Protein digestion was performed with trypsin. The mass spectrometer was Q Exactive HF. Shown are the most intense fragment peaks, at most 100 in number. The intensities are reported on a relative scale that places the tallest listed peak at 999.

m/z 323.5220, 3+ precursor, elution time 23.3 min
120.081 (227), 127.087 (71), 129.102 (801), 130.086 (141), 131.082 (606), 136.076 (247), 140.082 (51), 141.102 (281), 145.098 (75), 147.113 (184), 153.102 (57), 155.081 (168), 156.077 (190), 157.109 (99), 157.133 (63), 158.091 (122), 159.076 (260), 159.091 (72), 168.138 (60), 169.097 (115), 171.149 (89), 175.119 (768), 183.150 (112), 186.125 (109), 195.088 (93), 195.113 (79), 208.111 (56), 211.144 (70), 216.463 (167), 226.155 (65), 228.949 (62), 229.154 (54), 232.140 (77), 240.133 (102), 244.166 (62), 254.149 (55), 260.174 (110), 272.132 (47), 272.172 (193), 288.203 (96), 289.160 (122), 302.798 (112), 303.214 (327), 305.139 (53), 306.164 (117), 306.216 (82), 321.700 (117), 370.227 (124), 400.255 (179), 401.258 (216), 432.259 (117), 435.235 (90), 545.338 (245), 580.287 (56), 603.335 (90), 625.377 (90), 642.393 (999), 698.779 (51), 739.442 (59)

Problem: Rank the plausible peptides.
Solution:
  SAAPPLEKR, firm

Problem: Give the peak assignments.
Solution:
  175.119 y(1)
  303.214 y(2)
  432.259 y(3)
  545.338 y(4)
  642.393 y(5)
  321.700 y(5)(2+)
  739.442 y(6)
  370.227 y(6)(2+)
  159.076 b(2)
  157.109 y(1)-18
  158.091 y(1)-17
  131.082 a(2)
  240.133 int(AAP)

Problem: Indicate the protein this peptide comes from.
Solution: SH3 domain-containing protein C23A1.17 (IFM46972_03025, A0A8H3NFJ0, Aspergillus udagawae), residues 910 to 918 (not unique: other genes encoding it, 7).